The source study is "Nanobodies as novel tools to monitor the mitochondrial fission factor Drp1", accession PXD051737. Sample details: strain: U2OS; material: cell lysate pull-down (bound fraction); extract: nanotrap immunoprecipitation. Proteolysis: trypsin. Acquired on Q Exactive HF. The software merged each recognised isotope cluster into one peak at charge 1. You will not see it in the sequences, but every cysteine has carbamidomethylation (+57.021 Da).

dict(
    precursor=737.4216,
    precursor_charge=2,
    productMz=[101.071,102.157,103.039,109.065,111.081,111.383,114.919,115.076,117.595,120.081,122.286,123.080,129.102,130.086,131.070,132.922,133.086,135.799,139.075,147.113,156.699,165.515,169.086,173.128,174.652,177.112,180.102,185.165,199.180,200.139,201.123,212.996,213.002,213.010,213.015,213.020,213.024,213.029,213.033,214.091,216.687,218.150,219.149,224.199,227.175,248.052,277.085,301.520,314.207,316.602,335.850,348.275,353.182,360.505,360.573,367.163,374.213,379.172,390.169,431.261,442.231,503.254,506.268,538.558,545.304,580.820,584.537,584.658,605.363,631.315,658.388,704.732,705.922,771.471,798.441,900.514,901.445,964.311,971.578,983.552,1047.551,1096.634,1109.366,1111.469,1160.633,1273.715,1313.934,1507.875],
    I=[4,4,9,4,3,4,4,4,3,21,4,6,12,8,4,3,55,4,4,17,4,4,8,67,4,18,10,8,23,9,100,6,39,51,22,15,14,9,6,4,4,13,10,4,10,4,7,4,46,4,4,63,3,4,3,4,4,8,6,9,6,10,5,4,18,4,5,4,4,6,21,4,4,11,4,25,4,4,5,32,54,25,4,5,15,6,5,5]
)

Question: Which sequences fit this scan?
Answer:
1) TVLIM[Oxidation]ELINNVAK (confidence 0.99)

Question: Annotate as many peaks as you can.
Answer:
- 129.102: y1-H2O
- 130.086: y1-NH3
- 147.113: y1
- 173.128: a2
- 200.139: y2-H2O
- 201.123: b2
- 218.150: y2
- 314.207: b3
- 374.213: internal LIM[Oxidation]
- 390.169: internal IM[Oxidation]E
- 431.261: y4
- 503.254: internal LIM[Oxidation]E
- 545.304: y5
- 580.820: y10++
- 658.388: y6
- 771.471: y7
- 798.441: b7-H2O
- 900.514: y8
- 983.552: y9-CH4SO
- 1047.551: y9
- 1096.634: y10-CH4SO
- 1160.633: y10
- 1273.715: y11

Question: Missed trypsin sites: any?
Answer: No missed cleavages.